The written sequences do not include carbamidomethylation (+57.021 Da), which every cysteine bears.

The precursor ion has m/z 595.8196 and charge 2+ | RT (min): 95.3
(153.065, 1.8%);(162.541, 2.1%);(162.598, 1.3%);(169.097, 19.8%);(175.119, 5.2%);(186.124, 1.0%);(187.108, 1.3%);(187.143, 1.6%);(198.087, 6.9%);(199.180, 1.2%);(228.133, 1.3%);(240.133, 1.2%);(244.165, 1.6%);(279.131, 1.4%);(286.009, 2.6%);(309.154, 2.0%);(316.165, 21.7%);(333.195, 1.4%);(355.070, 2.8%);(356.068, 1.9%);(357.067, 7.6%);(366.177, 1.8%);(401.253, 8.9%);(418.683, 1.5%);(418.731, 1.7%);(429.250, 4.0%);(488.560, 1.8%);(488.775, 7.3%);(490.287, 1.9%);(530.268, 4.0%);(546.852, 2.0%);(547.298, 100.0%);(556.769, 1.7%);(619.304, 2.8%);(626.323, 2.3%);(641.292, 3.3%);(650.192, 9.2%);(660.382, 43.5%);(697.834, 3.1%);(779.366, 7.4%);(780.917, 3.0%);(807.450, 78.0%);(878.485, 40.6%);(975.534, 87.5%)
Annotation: int. AP = 169.097 | y1 = 175.119 | b3-H2O = 198.087 | int. APA = 240.133 | int. PAF = 316.165 | b5-H2O = 366.177 | int. PAFL = 429.250 | y4-NH3 = 530.268 | y4 = 547.298 | b7-H2O = 626.323 | y5 = 660.382 | y6 = 807.450 | y7 = 878.485 | y8 = 975.534
Sequence: GSAPAFLPFQR (99%)
Mods: none
Formula: C56H83N15O14
Calculated monoisotopic mass: 1189.6244 Da
Intensity explained: 82%
Protein: Negative elongation factor E (nelfe, A0A6P6RGE8)
Observed mass: 1189.625 Da

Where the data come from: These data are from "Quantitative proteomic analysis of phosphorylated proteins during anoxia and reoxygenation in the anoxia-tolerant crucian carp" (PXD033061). Sample organism: Carassius carassius. Experimental condition: material: brain; extract: phosphopeptides (TiO2 enrichment). Enzymatic digestion was performed using trypsin. Instrument for these spectra: Q Exactive.